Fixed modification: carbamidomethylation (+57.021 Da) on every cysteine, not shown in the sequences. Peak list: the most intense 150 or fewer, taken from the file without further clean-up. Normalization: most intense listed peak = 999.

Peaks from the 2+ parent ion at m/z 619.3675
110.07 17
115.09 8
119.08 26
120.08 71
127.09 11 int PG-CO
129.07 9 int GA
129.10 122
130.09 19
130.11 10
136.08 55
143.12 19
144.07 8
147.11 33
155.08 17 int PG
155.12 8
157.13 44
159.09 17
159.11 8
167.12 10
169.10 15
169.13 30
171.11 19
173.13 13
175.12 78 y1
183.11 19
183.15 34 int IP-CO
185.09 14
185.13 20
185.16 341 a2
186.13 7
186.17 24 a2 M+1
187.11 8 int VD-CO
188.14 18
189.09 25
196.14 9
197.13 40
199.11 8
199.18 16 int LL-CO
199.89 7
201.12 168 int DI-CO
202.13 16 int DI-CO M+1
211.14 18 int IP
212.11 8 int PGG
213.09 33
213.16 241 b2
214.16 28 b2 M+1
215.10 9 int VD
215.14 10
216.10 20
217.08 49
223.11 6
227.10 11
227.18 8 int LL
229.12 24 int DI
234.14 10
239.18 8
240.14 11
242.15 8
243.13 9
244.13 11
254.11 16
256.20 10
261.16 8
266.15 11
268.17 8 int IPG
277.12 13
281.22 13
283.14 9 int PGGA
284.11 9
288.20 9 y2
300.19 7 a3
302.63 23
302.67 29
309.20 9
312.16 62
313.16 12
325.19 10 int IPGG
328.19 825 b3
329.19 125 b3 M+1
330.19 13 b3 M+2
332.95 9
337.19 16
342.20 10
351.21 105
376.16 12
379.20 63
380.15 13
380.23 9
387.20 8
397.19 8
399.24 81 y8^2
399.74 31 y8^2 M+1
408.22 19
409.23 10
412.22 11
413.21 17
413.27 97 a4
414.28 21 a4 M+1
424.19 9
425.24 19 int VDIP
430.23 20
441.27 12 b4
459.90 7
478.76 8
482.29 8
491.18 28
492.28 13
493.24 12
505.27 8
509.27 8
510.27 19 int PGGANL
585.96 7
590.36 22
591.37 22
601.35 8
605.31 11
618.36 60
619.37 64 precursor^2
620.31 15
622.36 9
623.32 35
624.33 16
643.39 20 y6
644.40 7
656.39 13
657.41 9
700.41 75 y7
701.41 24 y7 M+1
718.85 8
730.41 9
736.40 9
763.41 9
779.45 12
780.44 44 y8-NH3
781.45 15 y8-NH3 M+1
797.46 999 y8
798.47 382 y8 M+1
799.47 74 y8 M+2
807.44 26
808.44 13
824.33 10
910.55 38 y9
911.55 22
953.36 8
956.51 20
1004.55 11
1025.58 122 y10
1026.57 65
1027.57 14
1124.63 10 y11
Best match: LVDIPGGANLLR (99%)
Mods: none
Error: +1.2 ppm
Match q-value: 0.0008
Protein match: Aldehyde dehydrogenase 1 (LOC100832146, I1HP11)
Neutral mass: 1236.720 Da
Order not shown by the fragments: G7-L10

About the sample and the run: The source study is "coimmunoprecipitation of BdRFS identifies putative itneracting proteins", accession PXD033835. The sample analysed here came from Brachypodium distachyon. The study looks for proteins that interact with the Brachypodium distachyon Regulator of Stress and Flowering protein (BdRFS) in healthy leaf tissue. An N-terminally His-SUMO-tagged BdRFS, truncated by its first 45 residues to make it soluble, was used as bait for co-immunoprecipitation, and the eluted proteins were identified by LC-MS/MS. Recorded for this sample: material: leaf; health: healthy; extract: co-immunoprecipitation eluate, in-gel trypsin digest. Enzyme: trypsin. The instrument in this experiment was Q Exactive HF; ions were fragmented by HCD.